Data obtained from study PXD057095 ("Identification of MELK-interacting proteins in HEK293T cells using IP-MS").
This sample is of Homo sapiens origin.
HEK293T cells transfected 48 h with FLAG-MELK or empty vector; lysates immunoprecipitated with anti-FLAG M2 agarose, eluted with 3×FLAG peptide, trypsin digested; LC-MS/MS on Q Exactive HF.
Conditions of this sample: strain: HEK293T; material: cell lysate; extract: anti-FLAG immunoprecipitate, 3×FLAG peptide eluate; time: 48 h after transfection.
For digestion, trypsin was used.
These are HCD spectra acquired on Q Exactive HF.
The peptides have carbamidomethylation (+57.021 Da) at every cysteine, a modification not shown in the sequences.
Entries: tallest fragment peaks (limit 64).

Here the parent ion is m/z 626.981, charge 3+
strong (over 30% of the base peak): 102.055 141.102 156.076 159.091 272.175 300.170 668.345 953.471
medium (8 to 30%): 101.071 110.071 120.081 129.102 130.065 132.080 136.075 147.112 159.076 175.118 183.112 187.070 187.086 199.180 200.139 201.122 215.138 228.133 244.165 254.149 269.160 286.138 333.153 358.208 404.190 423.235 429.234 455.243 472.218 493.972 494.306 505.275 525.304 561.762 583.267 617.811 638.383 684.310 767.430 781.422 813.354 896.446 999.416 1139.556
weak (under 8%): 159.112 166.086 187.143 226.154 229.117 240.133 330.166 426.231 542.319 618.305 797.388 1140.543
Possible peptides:
  VPGVTAIELGEETCTFR, probability 99%
Molecular formula: C81H131N21O28S; Monoisotopic mass: 1877.9193 Da; Intensity explained: 18%; Backbone bonds with an ion: 10 of 16; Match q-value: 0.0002; From protein: RNA-binding protein FXR2 (FXR2, P51116); Position in protein: 257-273; Protein's organism: Homo sapiens; Residues the ladder does not order: V1-G3, V4-A6, G10-E11, T15-F16
Annotated peaks:
m/z 175.118: y(1) +R
m/z 423.235: y(3) +TF
m/z 583.267: y(4) +C
m/z 684.310: y(5) +T
m/z 813.354: y(6) +E
m/z 999.416: y(8) +GE
m/z 254.149: b(3) +VPG
m/z 525.304: b(6) +VTA
m/z 638.383: b(7) +I
m/z 767.430: b(8) +E
m/z 226.154: a(3)
m/z 102.055: immonium E
m/z 120.081: immonium F